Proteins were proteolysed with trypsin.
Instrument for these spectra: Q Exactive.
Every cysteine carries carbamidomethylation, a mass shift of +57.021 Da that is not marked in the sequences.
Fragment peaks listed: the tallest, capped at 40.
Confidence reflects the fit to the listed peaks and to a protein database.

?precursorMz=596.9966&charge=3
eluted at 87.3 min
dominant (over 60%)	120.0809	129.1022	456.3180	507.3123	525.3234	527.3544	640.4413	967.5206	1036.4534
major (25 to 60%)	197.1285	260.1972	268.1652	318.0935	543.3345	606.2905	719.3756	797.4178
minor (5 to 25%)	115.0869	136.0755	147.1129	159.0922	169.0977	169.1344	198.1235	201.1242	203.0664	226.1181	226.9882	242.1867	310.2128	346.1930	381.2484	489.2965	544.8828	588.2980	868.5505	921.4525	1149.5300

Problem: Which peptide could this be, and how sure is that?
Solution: GGFKDTLSDDLLAPVLK
Certainty: high, 99%
Not ruled out: n/a

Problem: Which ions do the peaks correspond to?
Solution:
147.1129 y1
260.1972 y2
456.3180 y4
527.3544 y5
640.4413 y6
868.5505 y8
606.2905 b6
719.3756 b7
1036.4534 b10
1149.5300 b11
129.1022 y1-H2O
242.1867 y2-H2O
169.0977 int AP
169.1344 int PV-CO
197.1285 int PV
201.1242 int LS
203.0664 int SD
268.1652 int APV
310.2128 int PVL
318.0935 int SDD
381.2484 int LAPV
120.0809 Imm-F

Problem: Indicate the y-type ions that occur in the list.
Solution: y1, y2, y4, y5, y6 and y8.

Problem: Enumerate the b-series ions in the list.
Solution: b6, b7, b10 and b11.

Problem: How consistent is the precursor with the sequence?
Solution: The mass error is +0.6 ppm, as the calculated m/z is 596.9962.

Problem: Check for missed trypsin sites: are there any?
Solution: 1 skipped, after K4.